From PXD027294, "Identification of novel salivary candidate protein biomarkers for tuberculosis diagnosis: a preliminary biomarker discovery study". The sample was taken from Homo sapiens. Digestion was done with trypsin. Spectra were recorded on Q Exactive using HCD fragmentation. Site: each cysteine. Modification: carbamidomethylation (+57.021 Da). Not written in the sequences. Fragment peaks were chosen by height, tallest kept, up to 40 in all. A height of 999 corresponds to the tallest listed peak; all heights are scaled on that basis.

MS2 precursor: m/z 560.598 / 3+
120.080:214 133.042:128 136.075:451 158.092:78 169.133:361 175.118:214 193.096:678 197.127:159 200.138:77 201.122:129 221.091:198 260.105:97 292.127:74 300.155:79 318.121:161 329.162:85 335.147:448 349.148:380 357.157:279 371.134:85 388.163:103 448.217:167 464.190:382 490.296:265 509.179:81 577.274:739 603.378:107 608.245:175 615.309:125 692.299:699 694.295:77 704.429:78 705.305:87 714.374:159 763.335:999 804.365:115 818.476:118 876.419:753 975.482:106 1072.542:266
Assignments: [(133.04, "immonium C(cam)"), (136.08, "immonium Y"), (158.09, "y_1-NH3"), (169.13, "int(PV-CO)"), (175.12, "y_1"), (193.10, "a_2"), (197.13, "int(PV)"), (221.09, "b_2"), (260.11, "int(VC)"), (292.13, "int(YQ)"), (300.16, "int(LAD)"), (318.12, "y_2-NH3"), (335.15, "y_2"), (349.15, "b_3"), (357.16, "int(VCP)"), (388.16, "int(QVC)"), (448.22, "b_4"), (464.19, "y_3"), (577.27, "y_4"), (608.25, "b_5"), (692.30, "y_5"), (705.31, "b_6"), (763.34, "y_6"), (804.37, "b_7"), (876.42, "y_7"), (975.48, "y_8"), (1072.54, "y_9")]
Best hit: GYQVCPVLADIECR, probability 99%
Molecular formula: C71H114N20O23S2 | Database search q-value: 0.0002 | Protein: Mucin-5B (MUC5B, Q9HC84) | Location: 1368-1381 | Residues the ladder does not order: G1-Y2
Probable co-eluting peptide: KGTDVNVFNTILTTR (3+), giving y_4 490.30, y_5 603.38, b_6 615.31, y_6 704.43, b_7 714.37